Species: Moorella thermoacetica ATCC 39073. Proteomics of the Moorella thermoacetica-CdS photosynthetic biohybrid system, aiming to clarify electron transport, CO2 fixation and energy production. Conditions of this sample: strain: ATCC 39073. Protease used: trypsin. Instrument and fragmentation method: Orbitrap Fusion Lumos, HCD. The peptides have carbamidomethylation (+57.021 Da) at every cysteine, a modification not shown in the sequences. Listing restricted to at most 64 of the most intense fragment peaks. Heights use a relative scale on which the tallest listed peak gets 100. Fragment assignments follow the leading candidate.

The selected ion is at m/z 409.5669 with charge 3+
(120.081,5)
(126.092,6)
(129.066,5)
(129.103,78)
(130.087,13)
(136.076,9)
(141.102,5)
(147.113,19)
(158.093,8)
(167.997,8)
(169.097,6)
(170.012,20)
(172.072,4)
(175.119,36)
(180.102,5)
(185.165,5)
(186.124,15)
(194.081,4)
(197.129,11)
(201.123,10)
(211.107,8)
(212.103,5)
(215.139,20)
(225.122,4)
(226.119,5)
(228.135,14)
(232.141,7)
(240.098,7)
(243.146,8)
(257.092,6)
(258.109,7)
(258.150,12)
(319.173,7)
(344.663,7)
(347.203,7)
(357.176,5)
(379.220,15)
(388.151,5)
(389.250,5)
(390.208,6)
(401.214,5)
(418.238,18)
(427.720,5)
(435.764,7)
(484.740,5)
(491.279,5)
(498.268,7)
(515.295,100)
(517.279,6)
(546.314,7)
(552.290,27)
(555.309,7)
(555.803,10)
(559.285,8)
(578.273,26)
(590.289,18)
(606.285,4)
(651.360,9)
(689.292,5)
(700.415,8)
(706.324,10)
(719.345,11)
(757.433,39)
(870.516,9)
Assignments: 175.119 -> y(1) +R, 347.203 -> y(3) +TA, 418.238 -> y(4) +A, 515.295 -> y(5) +P, 258.150 -> y(5) 2+, 700.415 -> y(7) +GK, 757.433 -> y(8) +G, 379.220 -> y(8) 2+, 870.516 -> y(9) +I, 435.764 -> y(9) 2+, 228.135 -> b(2) +VQ, 357.176 -> b(3) +E, 491.279 -> b(10) 2+, 158.093 -> y(1)-NH3, 401.214 -> y(4)-NH3, 498.268 -> y(5)-NH3, 555.309 -> y(11)-H2O 2+, 555.803 -> y(11)-NH3 2+, 211.107 -> b(2)-NH3, 141.102 -> int. PA-CO, 169.097 -> int. PA, 186.124 -> int. GK, 240.098 -> int. QE-H2O, 243.146 -> int. GGK, 258.109 -> int. QE
Ranked matches: {"VQEIGGKPATAR": "99%"}
Theoretical neutral mass: 1225.6779 Da
Error: +0.8 ppm
Explained intensity: 47%
Precursor neutral mass: 1225.679 Da
Order taken from the database: V1-Q2, G6-K7